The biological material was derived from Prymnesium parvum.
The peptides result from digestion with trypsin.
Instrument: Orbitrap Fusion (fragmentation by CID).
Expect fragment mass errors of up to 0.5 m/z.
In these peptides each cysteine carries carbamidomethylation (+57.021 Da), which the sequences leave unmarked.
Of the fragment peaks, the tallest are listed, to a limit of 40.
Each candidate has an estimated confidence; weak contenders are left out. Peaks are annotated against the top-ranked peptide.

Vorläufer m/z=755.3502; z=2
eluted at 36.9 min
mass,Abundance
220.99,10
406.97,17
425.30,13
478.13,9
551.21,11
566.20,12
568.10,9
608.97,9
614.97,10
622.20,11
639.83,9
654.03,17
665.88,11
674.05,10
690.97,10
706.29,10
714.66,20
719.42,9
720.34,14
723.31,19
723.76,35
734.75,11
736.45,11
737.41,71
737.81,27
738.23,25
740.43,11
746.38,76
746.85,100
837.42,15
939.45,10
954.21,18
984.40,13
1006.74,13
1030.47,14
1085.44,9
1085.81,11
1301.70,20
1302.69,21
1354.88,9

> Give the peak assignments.
b4	425.30
y5	551.21
y6	622.20
y7-NH3	719.42
y7	736.45
p-H2O^2	746.85
y8	837.42
y9	984.40
b10	1030.47
y10	1085.44
y12	1301.70
y12 13C	1302.69

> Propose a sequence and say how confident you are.
* HATDTFTNAAM[Oxidation]VSK (confidence 99%)

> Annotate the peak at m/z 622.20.
That's y6 at m/z 622.20, in other words the last 6 residues (AAMVSK), charge 1+.

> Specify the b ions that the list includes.
b4 and b10.